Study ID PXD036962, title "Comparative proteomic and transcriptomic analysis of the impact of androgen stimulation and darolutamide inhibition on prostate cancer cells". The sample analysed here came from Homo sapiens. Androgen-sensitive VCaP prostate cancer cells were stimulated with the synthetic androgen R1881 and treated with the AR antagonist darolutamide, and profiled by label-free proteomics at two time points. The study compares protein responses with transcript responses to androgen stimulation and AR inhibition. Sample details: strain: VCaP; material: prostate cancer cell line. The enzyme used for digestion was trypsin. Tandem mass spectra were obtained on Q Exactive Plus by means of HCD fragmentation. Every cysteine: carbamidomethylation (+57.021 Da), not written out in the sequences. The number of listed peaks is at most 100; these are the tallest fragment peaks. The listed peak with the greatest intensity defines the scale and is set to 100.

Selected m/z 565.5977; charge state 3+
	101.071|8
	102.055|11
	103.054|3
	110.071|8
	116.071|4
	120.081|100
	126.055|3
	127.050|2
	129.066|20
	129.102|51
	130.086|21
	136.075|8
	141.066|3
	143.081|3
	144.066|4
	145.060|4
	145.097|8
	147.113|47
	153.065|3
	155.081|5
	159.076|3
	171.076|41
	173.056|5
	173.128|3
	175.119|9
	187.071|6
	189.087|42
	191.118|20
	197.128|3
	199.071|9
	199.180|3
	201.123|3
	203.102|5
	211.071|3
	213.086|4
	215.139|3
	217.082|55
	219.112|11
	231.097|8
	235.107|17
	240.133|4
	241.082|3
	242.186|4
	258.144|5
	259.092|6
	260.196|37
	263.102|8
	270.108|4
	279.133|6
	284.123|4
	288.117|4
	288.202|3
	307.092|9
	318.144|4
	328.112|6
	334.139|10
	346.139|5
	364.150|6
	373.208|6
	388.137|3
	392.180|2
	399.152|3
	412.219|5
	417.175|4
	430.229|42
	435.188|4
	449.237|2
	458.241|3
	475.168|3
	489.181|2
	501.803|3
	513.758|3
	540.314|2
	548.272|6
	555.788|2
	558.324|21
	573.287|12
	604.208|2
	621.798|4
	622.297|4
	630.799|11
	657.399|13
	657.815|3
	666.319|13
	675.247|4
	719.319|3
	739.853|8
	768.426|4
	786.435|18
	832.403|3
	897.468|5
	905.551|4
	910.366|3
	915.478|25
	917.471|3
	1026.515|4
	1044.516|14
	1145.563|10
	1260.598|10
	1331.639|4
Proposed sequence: TDFADTEEEVKGPEK
P(correct): 99%
Could also be: none
PTMs: none
Molecular formula: C72H111N17O30
Monoisotopic mass: 1693.7683 Da
Mass error: +1.8 ppm
Intensity explained: 72%
Backbone bonds with an ion: 11 of 14
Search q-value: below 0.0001
Protein match: Isoform 5 of Synaptotagmin-like protein 2 (SYTL2, Q9HCH5-7)
Location: 208-222
Fragment annotation: 102.055 immonium E, 120.081 immonium F, 129.102 y1-H2O+, 130.086 y1-NH3+, 147.113 y1+, 155.081 GP internal, 159.076 AD-CO internal, 187.071 AD internal, 189.087 a2+, 191.118 FA-CO internal, 199.071 b2-H2O+, 203.102 TE-CO internal, 213.086 TE-H2O internal, 217.082 b2+, 219.112 FA internal, 231.097 TE internal, 235.107 DF-CO internal, 241.082 EE-H2O internal, 258.144 y2-H2O+, 259.092 EE internal, 263.102 DF internal, 270.108 ADT-H2O internal, 284.123 GPE internal, 288.117 ADT internal, 334.139 DFA internal, 346.139 b3-H2O+, 364.150 b3+, 373.208 y3+, 388.137 EEE internal, 412.219 y4-H2O+, 417.175 b4-H2O+, 430.229 y4+, 435.188 b4+, 449.237 y8-H2O++, 458.241 y8++, 475.168 DTEE internal, 489.181 TEEE internal, 513.758 y9-H2O++, 540.314 y5-H2O+, 558.324 y5+, 573.287 y10++, 621.798 y11-H2O++, 622.297 y11-H2O++ isotope, 630.799 y11++, 666.319 y12++, 739.853 y13++, 768.426 y7-H2O+, 786.435 y7+, 897.468 y8-H2O+, 915.478 y8+, 1026.515 y9-H2O+, 1044.516 y9+, 1145.563 y10+, 1260.598 y11+, 1331.639 y12+